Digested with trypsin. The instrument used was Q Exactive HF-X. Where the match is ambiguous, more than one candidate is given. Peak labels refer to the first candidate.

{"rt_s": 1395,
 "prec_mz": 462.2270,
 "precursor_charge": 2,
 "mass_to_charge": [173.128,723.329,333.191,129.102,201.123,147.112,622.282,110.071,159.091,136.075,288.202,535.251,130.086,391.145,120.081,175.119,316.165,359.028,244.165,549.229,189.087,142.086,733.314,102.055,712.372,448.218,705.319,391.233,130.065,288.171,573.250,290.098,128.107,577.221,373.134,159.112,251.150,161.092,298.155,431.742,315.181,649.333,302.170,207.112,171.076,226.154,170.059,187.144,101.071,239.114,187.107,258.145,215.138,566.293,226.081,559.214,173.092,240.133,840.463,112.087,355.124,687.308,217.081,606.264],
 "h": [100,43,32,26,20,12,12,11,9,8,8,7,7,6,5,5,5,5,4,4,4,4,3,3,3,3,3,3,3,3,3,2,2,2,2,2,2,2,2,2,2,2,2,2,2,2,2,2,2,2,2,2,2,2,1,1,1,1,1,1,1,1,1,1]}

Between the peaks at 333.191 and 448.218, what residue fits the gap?
A residue mass of 115.027, that of aspartate (D), matches the observed gap of 115.027.

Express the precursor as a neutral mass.
With 1.00728 as the proton mass, (m/z − 1.00728) × 2 = 922.439 Da.

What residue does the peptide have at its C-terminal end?
The residue is lysine (K).

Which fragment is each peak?
mz,ion
147.112,y1
333.191,y2
448.218,y3
535.251,y4
622.282,y5
723.329,y6
201.123,b2
302.170,b3
129.102,y1-H2O
130.086,y1-NH3
315.181,y2-H2O
316.165,y2-NH3
705.319,y6-H2O
573.250,b6-H2O
173.128,a2
161.092,int. TS-CO
171.076,int. TS-H2O
187.144,int. LT-CO
189.087,int. TS
215.138,int. LT
290.098,int. SSD
391.145,int. TSSD
159.091,W immonium

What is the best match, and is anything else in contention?
SLTSSDWK, confident